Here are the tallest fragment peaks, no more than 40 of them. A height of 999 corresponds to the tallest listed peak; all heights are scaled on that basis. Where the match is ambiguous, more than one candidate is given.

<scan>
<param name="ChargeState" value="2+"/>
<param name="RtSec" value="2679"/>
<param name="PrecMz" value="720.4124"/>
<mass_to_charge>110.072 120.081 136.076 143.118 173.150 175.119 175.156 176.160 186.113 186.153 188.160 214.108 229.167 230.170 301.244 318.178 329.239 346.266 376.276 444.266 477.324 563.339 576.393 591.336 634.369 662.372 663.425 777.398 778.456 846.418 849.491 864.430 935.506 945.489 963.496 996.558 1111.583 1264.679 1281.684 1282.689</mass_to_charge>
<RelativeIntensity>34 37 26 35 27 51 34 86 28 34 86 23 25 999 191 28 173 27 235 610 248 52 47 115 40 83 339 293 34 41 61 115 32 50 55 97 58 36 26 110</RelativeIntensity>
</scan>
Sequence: [+229.1629]-VDFADSVTK[+229.1629]
Estimated confidence: 99%
Competing matches: none
Mods: a TMT 6/10/11-plex tag on the N-terminus and a TMT 6/10/11-plex tag on K9; Error: +2.0 ppm; Cleavages seen: 8 of 8; Protein: Unconventional myosin-If (Myo1f, P70248); Organism: Mus musculus; Neutral mass: 1438.810 Da; Order not shown by the fragments: none
Ions assigned: whole tag 230.17, b2 444.27, y4 663.43, b5 777.40, y2 477.32, y1 376.28, a1 301.24, b1 329.24, b3 591.34, b6 864.43, y7 996.56, b4 662.37, y6 849.49, y8 1111.58, b7 963.50, a3 563.34, b7-H2O 945.49, y3 576.39, b6-H2O 846.42, F immonium 120.08, y5 778.46, a7 935.51

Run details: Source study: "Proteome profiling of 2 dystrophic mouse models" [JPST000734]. The sample originates from Mus musculus. Recorded for this sample: strain: C57BL/6 background; material: tibialis anterior muscle; health: mixed: healthy and Duchenne muscular dystrophy models; multiplexed genotypes: wild type, mdx, mdx52 (3 mice each); fraction: IEF fraction 25. Proteolysis: trypsin. These are HCD spectra acquired on Q Exactive.